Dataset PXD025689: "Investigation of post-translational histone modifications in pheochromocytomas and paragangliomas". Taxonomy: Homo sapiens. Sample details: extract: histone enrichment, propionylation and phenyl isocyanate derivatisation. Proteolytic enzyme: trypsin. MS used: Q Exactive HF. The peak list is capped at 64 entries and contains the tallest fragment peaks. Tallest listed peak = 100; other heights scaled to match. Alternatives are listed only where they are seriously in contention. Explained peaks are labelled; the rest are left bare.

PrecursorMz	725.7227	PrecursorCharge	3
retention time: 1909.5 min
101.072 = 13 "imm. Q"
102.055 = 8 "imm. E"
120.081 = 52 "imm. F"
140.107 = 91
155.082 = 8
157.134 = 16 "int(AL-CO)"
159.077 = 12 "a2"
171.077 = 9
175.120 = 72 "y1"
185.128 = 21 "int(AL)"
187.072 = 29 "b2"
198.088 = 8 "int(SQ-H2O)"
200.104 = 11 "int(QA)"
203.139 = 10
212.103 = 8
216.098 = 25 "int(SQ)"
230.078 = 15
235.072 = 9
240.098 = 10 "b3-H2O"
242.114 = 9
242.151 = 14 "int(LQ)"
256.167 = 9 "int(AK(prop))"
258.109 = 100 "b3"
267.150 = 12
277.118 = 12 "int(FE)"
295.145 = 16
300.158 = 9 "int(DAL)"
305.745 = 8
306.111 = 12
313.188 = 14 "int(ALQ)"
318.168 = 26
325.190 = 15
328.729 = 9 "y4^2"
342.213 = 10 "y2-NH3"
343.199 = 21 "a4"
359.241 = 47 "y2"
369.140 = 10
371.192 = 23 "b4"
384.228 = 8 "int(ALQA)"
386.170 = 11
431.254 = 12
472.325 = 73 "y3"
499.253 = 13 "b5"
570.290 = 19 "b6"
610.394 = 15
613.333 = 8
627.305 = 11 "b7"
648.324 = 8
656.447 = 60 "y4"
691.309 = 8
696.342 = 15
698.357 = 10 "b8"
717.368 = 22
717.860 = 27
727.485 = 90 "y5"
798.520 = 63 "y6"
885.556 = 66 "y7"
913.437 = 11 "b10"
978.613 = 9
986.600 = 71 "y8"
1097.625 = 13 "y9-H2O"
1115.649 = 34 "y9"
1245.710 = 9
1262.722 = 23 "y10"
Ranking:
* ADALQAGASQFETSAAK(prop)LK(prop)R | 0.90
PTMs: propionylation on K17 and propionylation on K19
Monoisotopic mass: 2174.1331 Da
Precursor mass error: +6.0 ppm
Intensity explained: 73%
Bonds covered: 17 of 19
Precursor neutral mass: 2174.146 Da
Stretches of unproven order: A1-D2, S9-Q10